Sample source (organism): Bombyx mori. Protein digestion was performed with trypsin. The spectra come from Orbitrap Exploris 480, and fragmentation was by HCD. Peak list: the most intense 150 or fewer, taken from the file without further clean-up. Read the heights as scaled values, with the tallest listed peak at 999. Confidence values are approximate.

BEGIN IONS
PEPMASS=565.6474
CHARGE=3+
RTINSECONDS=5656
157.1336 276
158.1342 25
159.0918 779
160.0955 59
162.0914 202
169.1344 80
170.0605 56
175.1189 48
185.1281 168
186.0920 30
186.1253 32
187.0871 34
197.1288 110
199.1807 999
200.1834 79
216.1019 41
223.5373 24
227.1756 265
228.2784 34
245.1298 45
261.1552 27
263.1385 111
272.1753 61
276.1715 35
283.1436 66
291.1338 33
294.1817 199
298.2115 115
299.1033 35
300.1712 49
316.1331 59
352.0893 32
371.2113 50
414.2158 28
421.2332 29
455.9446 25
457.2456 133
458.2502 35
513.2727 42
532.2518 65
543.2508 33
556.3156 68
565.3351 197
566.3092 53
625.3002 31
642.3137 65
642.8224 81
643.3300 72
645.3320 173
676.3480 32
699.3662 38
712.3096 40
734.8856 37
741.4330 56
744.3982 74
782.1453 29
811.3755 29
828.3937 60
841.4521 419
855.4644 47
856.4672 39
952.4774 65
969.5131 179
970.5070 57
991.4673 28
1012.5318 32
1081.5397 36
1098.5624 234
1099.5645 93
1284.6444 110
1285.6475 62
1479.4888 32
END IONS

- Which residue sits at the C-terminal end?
  K, lysine.

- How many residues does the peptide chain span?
  13 residues long.

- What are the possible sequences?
    LIALWENNK(cam)VYFK	90%

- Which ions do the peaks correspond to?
  int. IA-28	157.1336
immonium W	159.0918
immonium W isotope	160.0955
int. IA	185.1281
a2	199.1807
a2 isotope	200.1834
b2	227.1756
int. VY	263.1385
int. LW-28	272.1753
y2-18	276.1715
y2	294.1817
b3	298.2115
int. LW	300.1712
int. ALW	371.2113
y3	457.2456
y3 isotope	458.2502
int. ENNK(cam)	543.2508
y4	556.3156
y9^2+	642.8224
y9^2+ isotope	643.3300
y10^2+	699.3662
y11^2+	734.8856
y5	741.4330
y6	855.4644
y6 isotope	856.4672
y7-17	952.4774
y7	969.5131
y8-17	1081.5397
y8	1098.5624
y8 isotope	1099.5645
y9	1284.6444
y9 isotope	1285.6475

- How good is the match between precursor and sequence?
  A theoretical m/z of 565.6470 puts the error at +0.7 ppm.

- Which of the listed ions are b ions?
  b2 and b3.

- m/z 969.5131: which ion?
  It is y7 at m/z 969.5131: the last 7 residues (NNKVYFK), charge 1+.

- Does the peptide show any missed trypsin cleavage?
  Missed cleavages: none.